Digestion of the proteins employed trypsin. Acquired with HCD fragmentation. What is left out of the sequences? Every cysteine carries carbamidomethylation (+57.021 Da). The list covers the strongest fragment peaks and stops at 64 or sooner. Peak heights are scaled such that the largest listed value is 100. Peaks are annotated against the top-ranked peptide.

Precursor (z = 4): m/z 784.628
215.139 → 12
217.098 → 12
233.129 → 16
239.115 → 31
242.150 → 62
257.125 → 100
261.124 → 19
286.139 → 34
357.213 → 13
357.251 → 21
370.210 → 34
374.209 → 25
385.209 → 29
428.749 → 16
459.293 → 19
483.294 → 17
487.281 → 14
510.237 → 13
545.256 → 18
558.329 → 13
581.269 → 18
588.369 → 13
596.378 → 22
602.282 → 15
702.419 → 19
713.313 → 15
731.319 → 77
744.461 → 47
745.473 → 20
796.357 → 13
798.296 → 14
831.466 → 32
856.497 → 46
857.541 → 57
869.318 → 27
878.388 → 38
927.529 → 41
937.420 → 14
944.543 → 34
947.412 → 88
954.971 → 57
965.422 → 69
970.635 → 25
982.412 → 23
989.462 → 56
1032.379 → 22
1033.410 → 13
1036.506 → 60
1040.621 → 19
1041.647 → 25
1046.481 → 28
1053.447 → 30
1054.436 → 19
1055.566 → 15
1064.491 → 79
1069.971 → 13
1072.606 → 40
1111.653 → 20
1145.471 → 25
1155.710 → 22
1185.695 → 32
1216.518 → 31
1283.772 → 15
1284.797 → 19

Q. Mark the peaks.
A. 215.139 = int(IT), 233.129 = int(PY-28), 239.115 = y2-18, 242.150 = y4^2, 257.125 = y2, 261.124 = int(PY), 370.210 = y3, 374.209 = int(PYL), 428.749 = y7^2, 483.294 = y4, 545.256 = b5, 596.378 = y5, 602.282 = b6, 713.313 = b7-18, 731.319 = b7, 856.497 = y7, 878.388 = b8, 927.529 = y8, 947.412 = b9-18, 954.971 = y17^2, 965.422 = b9, 1036.506 = y18^2, 1040.621 = y9, 1046.481 = b10-18, 1064.491 = b10, 1111.653 = y10

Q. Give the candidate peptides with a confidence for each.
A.
1. KTDAEGEFSVYGEEDETHAIAPYLLITH 0.99

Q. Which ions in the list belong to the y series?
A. y2, y3, y4, y5, y7, y8, y9, y10, y17 and y18.

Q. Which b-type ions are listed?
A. b5, b6, b7, b8, b9 and b10.

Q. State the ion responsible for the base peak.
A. The ion observed at m/z 257.125 is y2. It represents the last 2 residues (TH), charge 1+.

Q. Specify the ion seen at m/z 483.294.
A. Ion: y4. m/z: 483.294. Corresponds to the last 4 residues (LITH), charge 1+.